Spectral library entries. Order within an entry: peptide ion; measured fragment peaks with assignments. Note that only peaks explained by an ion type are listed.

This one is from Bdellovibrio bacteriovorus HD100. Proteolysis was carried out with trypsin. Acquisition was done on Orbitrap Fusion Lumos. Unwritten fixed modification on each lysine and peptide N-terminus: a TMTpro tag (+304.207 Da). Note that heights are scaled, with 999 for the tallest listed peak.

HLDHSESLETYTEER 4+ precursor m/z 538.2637
136.076; 563 (immonium Y),
175.119; 255 (y1),
213.087; 51 (internal ET-18),
231.098; 81 (internal ET),
237.123; 170 (internal TY-28),
265.118; 57 (internal TY),
287.135; 75 (y2-17),
304.161; 449 (y2),
335.695; 107 (b3(2+)),
404.225; 330 (b4(2+)),
433.204; 293 (y3),
438.736; 211 (b5-18(2+)),
442.273; 190 (b1),
447.741; 239 (b5(2+)),
512.262; 397 (b6(2+)),
534.251; 939 (y4),
546.773; 786 (b7-18(2+)),
547.274; 999 (b7-18(2+)+i),
555.778; 544 (b7(2+)),
556.280; 632 (b7(2+)+i),
603.315; 148 (b8-18(2+)),
670.384; 398 (b3),
676.843; 112 (b9(2+)),
697.314; 353 (y5),
780.357; 72 (y6-18),
798.362; 224 (y6),
807.441; 81 (b4),
909.392; 75 (y7-18)
Probability: 99%